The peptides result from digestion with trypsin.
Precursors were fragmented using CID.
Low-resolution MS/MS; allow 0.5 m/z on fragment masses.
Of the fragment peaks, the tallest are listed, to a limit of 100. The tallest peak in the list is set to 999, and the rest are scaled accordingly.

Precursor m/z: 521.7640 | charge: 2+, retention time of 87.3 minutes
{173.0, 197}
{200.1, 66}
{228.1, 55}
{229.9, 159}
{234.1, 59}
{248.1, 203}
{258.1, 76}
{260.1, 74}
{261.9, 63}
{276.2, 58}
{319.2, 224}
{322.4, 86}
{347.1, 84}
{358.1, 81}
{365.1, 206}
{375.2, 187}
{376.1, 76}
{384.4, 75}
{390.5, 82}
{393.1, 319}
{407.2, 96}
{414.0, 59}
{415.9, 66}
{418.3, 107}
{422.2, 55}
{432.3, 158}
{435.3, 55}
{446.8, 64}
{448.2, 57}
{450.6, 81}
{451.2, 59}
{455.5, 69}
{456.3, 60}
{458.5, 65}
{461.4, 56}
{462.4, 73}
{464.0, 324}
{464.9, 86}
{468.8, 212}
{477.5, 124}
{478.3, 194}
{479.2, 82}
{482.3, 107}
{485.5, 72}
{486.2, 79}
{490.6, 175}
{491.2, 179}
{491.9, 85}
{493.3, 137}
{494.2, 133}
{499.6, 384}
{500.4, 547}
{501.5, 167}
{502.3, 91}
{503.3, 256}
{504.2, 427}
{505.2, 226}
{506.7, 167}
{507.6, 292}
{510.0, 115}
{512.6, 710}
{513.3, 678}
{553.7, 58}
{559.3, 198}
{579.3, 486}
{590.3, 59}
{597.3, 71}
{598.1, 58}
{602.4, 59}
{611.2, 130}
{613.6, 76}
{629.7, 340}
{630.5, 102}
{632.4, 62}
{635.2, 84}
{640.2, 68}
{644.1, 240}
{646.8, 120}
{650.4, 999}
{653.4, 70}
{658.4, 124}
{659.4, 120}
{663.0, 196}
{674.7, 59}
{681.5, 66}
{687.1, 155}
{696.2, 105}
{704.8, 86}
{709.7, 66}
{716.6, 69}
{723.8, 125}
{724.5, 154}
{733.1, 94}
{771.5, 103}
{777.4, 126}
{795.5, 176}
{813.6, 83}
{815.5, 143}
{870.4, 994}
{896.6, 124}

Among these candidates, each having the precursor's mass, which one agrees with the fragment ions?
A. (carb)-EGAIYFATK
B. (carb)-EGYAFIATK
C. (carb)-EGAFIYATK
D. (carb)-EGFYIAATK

(carb)-EGYAFIATK (B).

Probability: 85%
Fragment assignments: 650.4 y6, 870.4 y8, 512.6 p-18^2, 579.3 y5, 464.0 b4, 393.1 b3, 319.2 y3, 365.1 a3, 248.1 y2, 173.0 b1, 375.2 b3-18, 795.5 y7-18 or b7, 229.9 b2, 432.3 y4, 611.2 b5, 777.4 b7-18, 407.2 y7^2, 464.9 b4 iso1, 632.4 y6-18